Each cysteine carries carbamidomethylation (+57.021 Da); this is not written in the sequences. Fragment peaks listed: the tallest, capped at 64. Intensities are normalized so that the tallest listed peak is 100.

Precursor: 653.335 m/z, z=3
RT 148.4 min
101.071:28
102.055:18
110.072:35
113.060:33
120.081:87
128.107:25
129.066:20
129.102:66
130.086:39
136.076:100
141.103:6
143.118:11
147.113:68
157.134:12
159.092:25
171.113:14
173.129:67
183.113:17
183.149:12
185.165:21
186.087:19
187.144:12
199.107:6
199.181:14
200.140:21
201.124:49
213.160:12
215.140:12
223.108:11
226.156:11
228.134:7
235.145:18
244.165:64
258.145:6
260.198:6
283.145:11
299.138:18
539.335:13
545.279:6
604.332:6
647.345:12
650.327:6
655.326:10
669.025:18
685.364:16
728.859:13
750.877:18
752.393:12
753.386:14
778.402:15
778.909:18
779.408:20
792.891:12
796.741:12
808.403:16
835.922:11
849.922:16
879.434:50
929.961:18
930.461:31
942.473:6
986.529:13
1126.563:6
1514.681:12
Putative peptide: VTSDWYYARSPFLQPK
Probability: 90%
Alternative assignments: -
Modifications: none | Calculated mass: 1956.9734 Da | Intensity explained: 57% | Precursor neutral mass: 1956.983 Da
Assigned peaks: [(101.071, "Q immonium"), (120.081, "F immonium"), (129.102, "y1-H2O"), (130.086, "y1-NH3"), (136.076, "Y immonium"), (147.113, "y1"), (159.092, "W immonium"), (173.129, "a2"), (183.113, "b2-H2O"), (201.124, "b2"), (226.156, "y2-H2O"), (244.165, "y2"), (685.364, "y11 2+"), (778.402, "y12 2+"), (778.909, "y12 2+ 13C"), (779.408, "y12 2+ 13C2"), (835.922, "y13 2+"), (879.434, "y14 2+"), (929.961, "y15 2+"), (930.461, "y15 2+ 13C")]

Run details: The origin of the sample is Homo sapiens. Experimental condition: method: Q Exactive, LC-MS/MS. Peptides were produced with trypsin as the protease. The spectra were recorded with HCD fragmentation.